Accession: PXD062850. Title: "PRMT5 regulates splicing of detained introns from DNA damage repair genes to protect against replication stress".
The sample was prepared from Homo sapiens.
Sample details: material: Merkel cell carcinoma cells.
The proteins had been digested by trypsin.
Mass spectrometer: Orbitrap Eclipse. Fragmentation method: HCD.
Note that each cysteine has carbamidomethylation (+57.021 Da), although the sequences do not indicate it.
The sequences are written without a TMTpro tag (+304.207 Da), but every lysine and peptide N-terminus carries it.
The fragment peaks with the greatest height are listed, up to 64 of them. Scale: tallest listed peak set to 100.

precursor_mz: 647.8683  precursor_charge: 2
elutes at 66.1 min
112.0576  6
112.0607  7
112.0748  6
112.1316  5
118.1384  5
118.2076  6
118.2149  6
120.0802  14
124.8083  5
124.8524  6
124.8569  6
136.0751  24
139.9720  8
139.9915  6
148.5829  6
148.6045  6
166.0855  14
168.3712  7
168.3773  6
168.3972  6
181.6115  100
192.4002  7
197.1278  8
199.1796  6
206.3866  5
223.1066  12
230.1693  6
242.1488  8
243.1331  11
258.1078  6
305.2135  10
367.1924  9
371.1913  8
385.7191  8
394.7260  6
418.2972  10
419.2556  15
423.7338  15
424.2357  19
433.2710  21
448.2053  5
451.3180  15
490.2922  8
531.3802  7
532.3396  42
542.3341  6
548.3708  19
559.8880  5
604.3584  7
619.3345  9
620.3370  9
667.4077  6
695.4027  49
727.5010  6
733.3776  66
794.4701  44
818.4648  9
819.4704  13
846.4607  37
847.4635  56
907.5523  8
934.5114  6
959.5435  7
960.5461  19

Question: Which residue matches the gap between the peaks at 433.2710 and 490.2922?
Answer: gap=57.0212; residue=glycine (G); residue mass=57.0215

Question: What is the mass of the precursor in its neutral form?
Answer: Taking the proton mass 1.00728 off the m/z and then multiplying by 2 gives 1293.722 Da.

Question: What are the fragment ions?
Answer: y(1) +F = 166.0855; y(2) +G = 223.1066; b(1) +Q = 433.2710; b(2) +G = 490.2922; b(3) +E = 619.3345; b(4) +N = 733.3776; b(5) +L = 846.4607; b(6) +I = 959.5435; a(5) = 818.4648; F immonium = 120.0802; tag ion = 305.2135

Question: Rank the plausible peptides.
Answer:
1. QGENLILGF 99%

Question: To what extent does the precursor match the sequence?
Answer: The calculated value is m/z 647.8699, and the resulting error is -2.5 ppm.

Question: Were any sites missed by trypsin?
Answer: Missed cleavages: none.